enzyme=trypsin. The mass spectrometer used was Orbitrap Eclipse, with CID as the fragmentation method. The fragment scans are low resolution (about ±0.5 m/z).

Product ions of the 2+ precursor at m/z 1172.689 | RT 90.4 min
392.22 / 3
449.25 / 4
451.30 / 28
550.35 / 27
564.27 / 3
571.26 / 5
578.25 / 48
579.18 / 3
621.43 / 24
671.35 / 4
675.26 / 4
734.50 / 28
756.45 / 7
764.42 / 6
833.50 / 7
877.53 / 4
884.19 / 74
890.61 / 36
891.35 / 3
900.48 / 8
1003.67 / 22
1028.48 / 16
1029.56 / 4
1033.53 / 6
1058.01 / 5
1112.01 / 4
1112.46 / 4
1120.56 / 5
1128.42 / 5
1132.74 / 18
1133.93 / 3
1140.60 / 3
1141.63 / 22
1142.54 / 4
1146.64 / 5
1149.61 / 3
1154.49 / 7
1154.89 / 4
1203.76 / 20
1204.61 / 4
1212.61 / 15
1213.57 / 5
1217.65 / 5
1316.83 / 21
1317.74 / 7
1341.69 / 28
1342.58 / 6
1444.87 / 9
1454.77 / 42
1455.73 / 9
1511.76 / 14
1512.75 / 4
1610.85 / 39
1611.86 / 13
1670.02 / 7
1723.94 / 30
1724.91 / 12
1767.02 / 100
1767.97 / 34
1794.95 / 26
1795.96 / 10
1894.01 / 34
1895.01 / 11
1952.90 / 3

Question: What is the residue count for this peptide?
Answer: Residue count: 17.

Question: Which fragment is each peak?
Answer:
y1	451.30
y3	621.43
y4	734.50
y5	833.50
y6	890.61
y7	1003.67
y8	1132.74
y9	1203.76
y10	1316.83
y11	1444.87
y13	1670.02
y14	1767.02
y14++	884.19
b1	392.22
b2	449.25
b3	578.25
b4	675.26
b6	900.48
b7	1028.48
b8	1141.63
b9	1212.61
b10	1341.69
b11	1454.77
b12	1511.76
b13	1610.85
b14	1723.94
b15	1794.95
b16	1894.01
y2 or a3	550.35
b3 M+1	579.18
b7 M+1	1029.56
y8 M+1	1133.93
b8 M+1	1142.54
y9 M+1	1204.61
b9 M+1	1213.57
y10 M+1	1317.74
b10 M+1	1342.58
b11 M+1	1455.73
b12 M+1	1512.75
b13 M+1	1611.86
b14 M+1	1724.91
y14 M+1	1767.97
b15 M+1	1795.96
b16 M+1	1895.01

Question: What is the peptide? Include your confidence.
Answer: [+304.2071]-SGEPPQQLAELGVLAVK[+304.2071], probability 0.99

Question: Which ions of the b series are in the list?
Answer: b1, b2, b3, b4, b6, b7, b8, b9, b10, b11, b12, b13, b14, b15 and b16.

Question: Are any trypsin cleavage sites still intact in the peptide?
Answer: None.

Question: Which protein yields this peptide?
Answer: 3-oxoacyl-[acyl-carrier-protein] reductase (KY5_1720c, A0A291Q5D0), residues 35 to 51.